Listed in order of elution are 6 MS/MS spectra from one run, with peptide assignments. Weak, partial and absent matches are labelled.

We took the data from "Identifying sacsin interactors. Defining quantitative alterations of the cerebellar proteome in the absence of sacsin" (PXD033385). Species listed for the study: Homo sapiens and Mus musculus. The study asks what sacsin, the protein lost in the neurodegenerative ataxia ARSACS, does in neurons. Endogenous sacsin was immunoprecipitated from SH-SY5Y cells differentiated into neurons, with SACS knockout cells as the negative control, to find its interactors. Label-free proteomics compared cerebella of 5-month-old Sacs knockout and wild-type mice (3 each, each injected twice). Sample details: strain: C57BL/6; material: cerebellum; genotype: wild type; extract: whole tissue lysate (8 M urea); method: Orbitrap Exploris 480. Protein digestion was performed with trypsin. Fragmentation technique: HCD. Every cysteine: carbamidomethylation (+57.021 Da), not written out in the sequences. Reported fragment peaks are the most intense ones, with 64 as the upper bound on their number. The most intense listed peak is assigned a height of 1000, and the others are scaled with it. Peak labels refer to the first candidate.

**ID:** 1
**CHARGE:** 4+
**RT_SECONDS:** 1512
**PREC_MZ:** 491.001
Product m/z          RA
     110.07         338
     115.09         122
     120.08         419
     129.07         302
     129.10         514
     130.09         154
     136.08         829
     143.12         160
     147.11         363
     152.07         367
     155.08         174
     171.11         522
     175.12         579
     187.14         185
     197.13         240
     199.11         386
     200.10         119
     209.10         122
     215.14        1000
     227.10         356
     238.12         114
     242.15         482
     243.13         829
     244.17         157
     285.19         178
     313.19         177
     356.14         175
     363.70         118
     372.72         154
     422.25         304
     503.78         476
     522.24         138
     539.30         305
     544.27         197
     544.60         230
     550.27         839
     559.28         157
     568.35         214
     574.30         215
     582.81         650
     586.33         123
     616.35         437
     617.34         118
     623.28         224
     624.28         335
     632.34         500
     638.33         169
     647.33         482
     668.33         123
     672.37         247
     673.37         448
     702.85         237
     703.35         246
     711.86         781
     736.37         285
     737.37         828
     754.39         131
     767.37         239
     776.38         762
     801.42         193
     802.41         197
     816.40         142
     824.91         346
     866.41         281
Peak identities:
  175.12 y1 +R
  244.17 y3++ +RR
  372.72 y6++ +AGE
  422.25 y7++ +V
  503.78 y8++ +Y
  539.30 y9++ +A
  582.81 y10++ +S
  647.33 y11++ +E
  711.86 y12++ +E
  776.38 y13++ +E
  824.91 y14++ +P
  550.27 y14+++
  171.11 b2 +LG
  242.15 b3 +A
  313.19 b4 +A
  668.33 b7 +PEE
  363.70 y6-H2O++
  574.30 y10-NH3++
  638.33 y11-H2O++
  702.85 y12-H2O++
  703.35 y12-NH3++
  767.37 y13-H2O++
  143.12 a2
  285.19 a4
  129.07 int. GA
  199.11 int. PE-CO
  200.10 int. GAA
  227.10 int. PE
  356.14 int. PEE
  136.08 Y immonium
Candidate peptides:
1. LGAAPEEESAYVAGERRR (99%)
PTMs: none; Measured neutral mass: 1959.975 Da

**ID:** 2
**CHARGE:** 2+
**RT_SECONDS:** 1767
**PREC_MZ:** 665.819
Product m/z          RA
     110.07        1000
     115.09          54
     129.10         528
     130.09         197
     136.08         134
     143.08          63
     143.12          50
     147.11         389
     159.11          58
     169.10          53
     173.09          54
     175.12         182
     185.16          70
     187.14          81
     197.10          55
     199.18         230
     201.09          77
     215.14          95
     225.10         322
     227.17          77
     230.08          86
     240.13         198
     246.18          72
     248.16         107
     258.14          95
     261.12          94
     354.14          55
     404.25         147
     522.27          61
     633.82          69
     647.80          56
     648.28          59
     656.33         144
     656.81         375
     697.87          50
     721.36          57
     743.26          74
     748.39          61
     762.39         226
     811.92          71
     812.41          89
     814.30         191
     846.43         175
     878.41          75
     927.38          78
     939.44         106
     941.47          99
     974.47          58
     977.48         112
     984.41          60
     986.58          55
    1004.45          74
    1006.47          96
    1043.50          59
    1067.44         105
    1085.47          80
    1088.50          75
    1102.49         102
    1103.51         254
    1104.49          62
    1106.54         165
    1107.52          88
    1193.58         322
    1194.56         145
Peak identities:
  147.11 y1 +K
  246.18 y2 +V
  404.25 y4 +GT
  977.48 y9
  1106.54 y10 +E
  1193.58 y11 +S
  225.10 b2 +HS
  354.14 b3 +E
  743.26 b6 +MEE
  814.30 b7 +A
  927.38 b8 +I
  984.41 b9 +G
  1085.47 b10 +T
  129.10 y1-H2O
  130.09 y1-NH3
  1067.44 b10-H2O
  197.10 a2
  656.81 prec-H2O++
  173.09 int. EA-CO
  201.09 int. EA
  240.13 int. GTV-H2O
  258.14 int. GTV
  110.07 H immonium
Candidate peptides:
1. HSEMEEAIGTVK (99%)
PTMs: none; Measured neutral mass: 1329.623 Da

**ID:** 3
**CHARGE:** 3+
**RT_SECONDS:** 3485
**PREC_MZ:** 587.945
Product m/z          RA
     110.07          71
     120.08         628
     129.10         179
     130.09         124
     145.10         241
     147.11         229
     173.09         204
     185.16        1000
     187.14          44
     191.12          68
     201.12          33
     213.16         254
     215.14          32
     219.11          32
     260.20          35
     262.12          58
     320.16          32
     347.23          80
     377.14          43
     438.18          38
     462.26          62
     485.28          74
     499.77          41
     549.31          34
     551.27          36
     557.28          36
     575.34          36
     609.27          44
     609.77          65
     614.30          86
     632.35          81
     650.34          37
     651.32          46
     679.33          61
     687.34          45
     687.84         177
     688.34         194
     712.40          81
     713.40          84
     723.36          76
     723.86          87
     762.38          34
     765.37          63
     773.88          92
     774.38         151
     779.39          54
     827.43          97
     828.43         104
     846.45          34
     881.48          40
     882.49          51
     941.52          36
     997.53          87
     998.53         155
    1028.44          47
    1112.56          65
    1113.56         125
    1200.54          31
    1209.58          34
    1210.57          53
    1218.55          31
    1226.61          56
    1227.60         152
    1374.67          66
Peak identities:
  147.11 y1 +K
  260.20 y2 +I
  347.23 y3 +S
  687.34 y12++
  129.10 y1-H2O
  130.09 y1-NH3
Candidate peptides:
1. TESAYDWTSLSSSSIK (75%)
Measured neutral mass: 1760.813 Da

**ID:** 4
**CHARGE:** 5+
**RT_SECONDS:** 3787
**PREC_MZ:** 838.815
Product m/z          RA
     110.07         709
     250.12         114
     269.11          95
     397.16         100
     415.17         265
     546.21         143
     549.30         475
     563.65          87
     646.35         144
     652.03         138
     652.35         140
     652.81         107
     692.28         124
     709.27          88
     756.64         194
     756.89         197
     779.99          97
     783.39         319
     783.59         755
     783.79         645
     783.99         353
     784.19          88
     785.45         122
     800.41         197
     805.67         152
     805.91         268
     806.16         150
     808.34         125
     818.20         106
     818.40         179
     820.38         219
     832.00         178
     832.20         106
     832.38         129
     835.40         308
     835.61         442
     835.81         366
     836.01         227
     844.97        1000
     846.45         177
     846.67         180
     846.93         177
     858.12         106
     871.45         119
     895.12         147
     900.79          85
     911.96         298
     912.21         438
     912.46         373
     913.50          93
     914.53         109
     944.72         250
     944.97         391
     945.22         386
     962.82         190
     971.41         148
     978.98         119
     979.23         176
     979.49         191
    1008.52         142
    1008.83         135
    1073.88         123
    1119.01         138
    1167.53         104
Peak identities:
  785.45 y7
  844.97 y15++
  563.65 y15+++
  913.50 y16++ +H
  652.03 y17+++ +Q
  858.12 y22+++
  900.79 y23+++ +Q
  962.82 y24+++ +W
  1008.52 y25+++ +H
  1073.88 y27+++ +PV
  783.39 y32^5
  415.17 b3 +NYH
  546.21 b4 +M
  709.27 b5 +Y
  808.34 b6 +V
  971.41 b7 +Y
  1167.53 b9 +PV
  652.81 b10++ +H
  1119.01 b17++
  397.16 b3-H2O
  250.12 a2
  835.40 prec-NH3^5
  110.07 H immonium
  783.59 y32^5 iso1
  783.79 y32^5 iso2
  783.99 y32^5 iso3
  835.61 prec-NH3^5 iso1
  835.81 prec-NH3^5 iso2
  836.01 prec-NH3^5 iso3
Candidate peptides:
1. NYHMYVYPVHWQFNELDQHPADRILTHSELAPLR (90%)
PTMs: none; Measured neutral mass: 4189.039 Da

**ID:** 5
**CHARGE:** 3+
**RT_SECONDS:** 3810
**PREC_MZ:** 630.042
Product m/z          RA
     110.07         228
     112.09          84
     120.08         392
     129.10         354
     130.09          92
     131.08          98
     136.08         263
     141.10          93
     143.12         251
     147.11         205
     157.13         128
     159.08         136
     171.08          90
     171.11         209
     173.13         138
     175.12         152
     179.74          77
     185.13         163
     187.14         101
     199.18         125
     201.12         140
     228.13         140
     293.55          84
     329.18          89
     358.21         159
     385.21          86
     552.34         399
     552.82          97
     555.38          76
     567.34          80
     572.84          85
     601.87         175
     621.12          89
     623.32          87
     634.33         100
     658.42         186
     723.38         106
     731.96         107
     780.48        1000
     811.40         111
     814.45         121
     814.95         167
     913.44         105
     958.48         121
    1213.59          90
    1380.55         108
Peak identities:
  175.12 y1 +R
  552.34 y10++
  601.87 y11++ +V
  658.42 y12++ +L
  731.96 y13++ +F
  780.48 y14++ +P
  171.11 b2 +GL
  228.13 b3 +G
  329.18 b4 +T
  143.12 a2
  131.08 int. GT-CO
  159.08 int. GT
  358.21 int. PFL
  112.09 R-NH3 immonium
  120.08 F immonium
Candidate peptides:
1. GLGTPFLVPVPARPPLTR (90%)
PTMs: none; Measured neutral mass: 1887.104 Da

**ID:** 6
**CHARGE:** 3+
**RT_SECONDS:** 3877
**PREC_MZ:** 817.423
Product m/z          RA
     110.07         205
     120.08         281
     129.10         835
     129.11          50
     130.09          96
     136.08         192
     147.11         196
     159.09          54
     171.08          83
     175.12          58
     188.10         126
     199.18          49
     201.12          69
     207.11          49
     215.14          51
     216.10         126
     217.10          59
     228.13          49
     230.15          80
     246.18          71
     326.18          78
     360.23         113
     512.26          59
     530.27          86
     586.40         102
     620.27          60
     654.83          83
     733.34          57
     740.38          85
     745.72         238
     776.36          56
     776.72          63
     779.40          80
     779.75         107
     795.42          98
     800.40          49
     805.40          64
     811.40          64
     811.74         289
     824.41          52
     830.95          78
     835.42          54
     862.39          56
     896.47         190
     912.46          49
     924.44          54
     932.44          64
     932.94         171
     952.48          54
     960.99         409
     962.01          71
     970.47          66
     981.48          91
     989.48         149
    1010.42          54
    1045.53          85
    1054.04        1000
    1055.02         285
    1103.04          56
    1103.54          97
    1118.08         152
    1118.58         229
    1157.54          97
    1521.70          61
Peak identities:
  147.11 y1 +K
  246.18 y2 +V
  360.23 y3 +N
  586.40 y5 +LL
  830.95 y14++
  896.47 y15++ +M
  960.99 y16++ +E
  1054.04 y17++ +W
  1118.08 y18++ +K
  745.72 y18+++
  216.10 b2 +NT
  530.27 b4 +KW
  932.44 b8
  811.40 b13++
  932.94 b15++ +QD
  989.48 b16++ +L
  1103.04 b18++ +LN
  129.10 y1-H2O
  130.09 y1-NH3
  952.48 y16-NH3++
  1045.53 y17-NH3++
  326.18 b3-H2O
  512.26 b4-H2O
  924.44 b15-NH3++
  188.10 a2
  811.74 prec-NH3+++
  228.13 int. LN
  230.15 int. TK
  129.11 R immonium
  136.08 Y immonium
  159.09 W immonium
  1103.54 b18++ iso1
Candidate peptides:
1. NTKWEMAAQLREYQDLLNVK (99%)
PTMs: none; Measured neutral mass: 2449.247 Da